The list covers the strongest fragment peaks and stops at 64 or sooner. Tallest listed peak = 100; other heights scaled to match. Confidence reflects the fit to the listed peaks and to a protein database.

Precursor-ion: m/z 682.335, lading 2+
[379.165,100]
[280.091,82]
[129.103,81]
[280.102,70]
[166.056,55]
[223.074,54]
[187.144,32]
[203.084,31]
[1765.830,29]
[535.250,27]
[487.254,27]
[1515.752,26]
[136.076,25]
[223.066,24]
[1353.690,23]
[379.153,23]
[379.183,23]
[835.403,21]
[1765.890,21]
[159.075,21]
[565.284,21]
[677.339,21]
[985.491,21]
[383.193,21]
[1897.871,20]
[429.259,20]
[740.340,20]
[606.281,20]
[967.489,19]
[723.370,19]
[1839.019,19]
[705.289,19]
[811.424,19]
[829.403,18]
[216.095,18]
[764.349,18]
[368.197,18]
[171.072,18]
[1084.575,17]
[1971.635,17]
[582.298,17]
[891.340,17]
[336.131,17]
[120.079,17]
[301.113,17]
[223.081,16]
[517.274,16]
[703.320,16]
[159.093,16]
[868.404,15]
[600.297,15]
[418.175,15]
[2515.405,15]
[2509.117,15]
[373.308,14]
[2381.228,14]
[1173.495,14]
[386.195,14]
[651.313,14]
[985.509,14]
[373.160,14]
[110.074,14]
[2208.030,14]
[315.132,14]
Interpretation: TLNEAASAAGVVGGM(+15.99)
Reliability: strong
Also possible: none found
PTMs: oxidation on M15 | Intensity explained: 39% | Cleavages seen: 9 of 14 | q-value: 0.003 | Organism: Homo sapiens
Peaks accounted for: y1+ 166.056, y2+ 223.074, y3+ 280.091, y4+ 379.165, y6+ 535.250, y7+ 606.281, y8+ 677.339, y9+ 764.349, y10+ 835.403, b6+ 600.297, b9+ 829.403, b11+ 985.491, b12+ 1084.575, y2-CH4SO+ 159.075, y3-CH4SO+ 216.095, b6-H2O+ 582.298, b10-H2O+ 868.404, b11-H2O+ 967.489, a2+ 187.144

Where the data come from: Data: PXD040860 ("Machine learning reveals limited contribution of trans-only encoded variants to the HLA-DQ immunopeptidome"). Origin (species): Homo sapiens. The peptides were measured without protease digestion. The instrument used was TripleTOF 5600.